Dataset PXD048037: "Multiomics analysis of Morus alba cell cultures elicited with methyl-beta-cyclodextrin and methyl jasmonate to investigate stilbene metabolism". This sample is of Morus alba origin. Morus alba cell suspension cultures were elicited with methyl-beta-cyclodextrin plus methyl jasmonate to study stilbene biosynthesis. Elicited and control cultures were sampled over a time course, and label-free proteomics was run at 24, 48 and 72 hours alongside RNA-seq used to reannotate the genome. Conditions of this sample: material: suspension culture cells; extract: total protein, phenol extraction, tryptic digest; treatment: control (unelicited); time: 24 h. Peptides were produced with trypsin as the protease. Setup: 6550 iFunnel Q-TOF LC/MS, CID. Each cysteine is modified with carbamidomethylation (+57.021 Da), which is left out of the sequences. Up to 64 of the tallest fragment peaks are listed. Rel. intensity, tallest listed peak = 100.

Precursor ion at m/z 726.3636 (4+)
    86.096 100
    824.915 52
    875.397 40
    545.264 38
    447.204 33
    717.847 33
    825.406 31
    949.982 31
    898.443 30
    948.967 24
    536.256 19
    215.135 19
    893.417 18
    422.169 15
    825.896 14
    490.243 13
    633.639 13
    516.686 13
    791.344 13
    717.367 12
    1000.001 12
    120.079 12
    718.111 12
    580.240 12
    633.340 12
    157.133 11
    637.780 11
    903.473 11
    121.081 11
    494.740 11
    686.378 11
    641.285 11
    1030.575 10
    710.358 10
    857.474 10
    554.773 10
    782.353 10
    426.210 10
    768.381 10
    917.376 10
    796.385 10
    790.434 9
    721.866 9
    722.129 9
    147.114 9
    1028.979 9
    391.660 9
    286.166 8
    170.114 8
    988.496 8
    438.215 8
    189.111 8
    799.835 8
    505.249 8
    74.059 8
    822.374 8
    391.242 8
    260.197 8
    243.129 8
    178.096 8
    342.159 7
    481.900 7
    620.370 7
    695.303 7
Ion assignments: y1 = 147.114 | y1^2+ = 74.059 | y2 = 260.197 | y3 = 391.242 | y14^2+ = 796.385 | y15^2+ = 824.915 | y16^2+ = 898.443 | y17^2+ = 948.967 | b2 = 243.129 | b8 = 822.374 | b9 = 893.417 | b9^2+ = 447.204 | b9-H2O = 875.397 | b10-H2O = 988.496 | b10-H2O^2+ = 494.740 | b11-H2O^2+ = 545.264 | a2 = 215.135 | precursor-H2O^4+ = 721.866 | imm(L/I) = 86.096 | imm(F) = 120.079
Best match: EIEAHGGQALTFGGDVSKEEDVELMIK
Estimated confidence: 0.90
Modified residues: none | Chemical formula: C125H200N32O45S | Explained intensity: 46% | Observed mass: 2901.425 Da | Stretches of unproven order: E1-I2, E3-Q8, G14-L24